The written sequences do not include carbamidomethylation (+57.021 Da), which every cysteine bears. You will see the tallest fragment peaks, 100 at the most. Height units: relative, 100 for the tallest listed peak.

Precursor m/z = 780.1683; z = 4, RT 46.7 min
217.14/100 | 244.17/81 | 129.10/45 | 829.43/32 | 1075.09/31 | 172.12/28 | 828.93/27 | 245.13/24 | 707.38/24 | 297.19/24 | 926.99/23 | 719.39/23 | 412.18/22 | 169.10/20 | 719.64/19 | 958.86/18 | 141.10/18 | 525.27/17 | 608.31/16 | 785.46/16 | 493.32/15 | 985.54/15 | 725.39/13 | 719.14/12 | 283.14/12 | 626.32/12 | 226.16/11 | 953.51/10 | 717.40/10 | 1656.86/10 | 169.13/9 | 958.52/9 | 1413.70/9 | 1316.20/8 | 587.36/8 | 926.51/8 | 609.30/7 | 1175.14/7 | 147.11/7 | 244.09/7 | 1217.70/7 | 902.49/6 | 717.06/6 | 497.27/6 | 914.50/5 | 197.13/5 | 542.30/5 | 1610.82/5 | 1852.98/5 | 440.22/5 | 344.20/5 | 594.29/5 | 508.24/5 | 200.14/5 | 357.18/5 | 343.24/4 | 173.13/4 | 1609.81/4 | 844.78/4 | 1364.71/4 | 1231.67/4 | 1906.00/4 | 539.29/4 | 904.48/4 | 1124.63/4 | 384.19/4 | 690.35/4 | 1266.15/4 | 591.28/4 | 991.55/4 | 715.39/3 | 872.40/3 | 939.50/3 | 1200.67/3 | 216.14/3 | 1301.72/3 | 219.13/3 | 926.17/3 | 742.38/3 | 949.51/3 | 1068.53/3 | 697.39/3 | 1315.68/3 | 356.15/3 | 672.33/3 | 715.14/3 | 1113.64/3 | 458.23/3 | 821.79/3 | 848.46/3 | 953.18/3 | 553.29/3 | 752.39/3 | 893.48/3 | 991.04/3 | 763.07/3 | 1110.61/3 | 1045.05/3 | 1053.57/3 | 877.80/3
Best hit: MLPANELTVPAKPVPEETSKAEPTPFVPK (very high, 99%)
Modifications: none
Mass error: -0.9 ppm
Share of listed intensity explained: 78%
Bonds covered: 19 of 28
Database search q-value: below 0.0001
Species: Trichoplusia ni
Neutral mass: 3116.644 Da
Residues whose order the peaks leave open: M1-L2, N5-L7, P10-A11, P13-V14, P15-E17, P23-T24, P25-F26
Annotation: 129.10 = y1-H2O | 141.10 = int PA-CO | 147.11 = y1 | 169.10 = int PA | 169.13 = int VP-CO | 197.13 = int VP | 200.14 = int AK | 216.14 = int SK | 217.14 = a2 | 226.16 = y2-H2O | 244.09 = int NE | 244.17 = y2 | 245.13 = b2 | 283.14 = int PAN | 297.19 = int PAK | 343.24 = y3 | 344.20 = int PFV | 356.15 = int PEE | 357.18 = int NEL | 412.18 = int PANE | 458.23 = int NELT | 493.32 = int PAKPV | 525.27 = int PANEL | 542.30 = int PTPFV | 587.36 = y5 | 626.32 = int PANELT | 672.33 = int PEETSK | 707.38 = y13-NH3²⁺ | 717.06 = y20³⁺ | 717.40 = y20³⁺ 13C | 719.14 = y27⁴⁺ | 719.39 = y27⁴⁺ 13C | 719.64 = y27⁴⁺ 13C2 | 785.46 = y7 | 828.93 = y15²⁺ | 829.43 = y15²⁺ 13C | 902.49 = y25³⁺ | 914.50 = y8 | 926.17 = y26³⁺ | 926.51 = y26³⁺ 13C | 926.99 = y17²⁺ | 958.52 = y27³⁺ | 958.86 = y27³⁺ 13C | 985.54 = y9 | 991.04 = y18²⁺ | 991.55 = y18²⁺ 13C | 1075.09 = y20²⁺ | 1113.64 = y10 | 1124.63 = y21²⁺ | 1175.14 = y22²⁺ | 1200.67 = y11 | 1266.15 = b24²⁺ | 1301.72 = y12 | 1656.86 = y15 | 1852.98 = y17

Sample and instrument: The sample was obtained from Trichoplusia ni. Conditions of this sample: strain: High Five cells; material: purified recombinant human UBR4/KCMF1/CALM1 complex with copurified insect proteins; extract: HisTrap affinity and size-exclusion purification. The enzyme used for digestion was trypsin. Which instrument and fragmentation? Orbitrap Exploris 480 and HCD.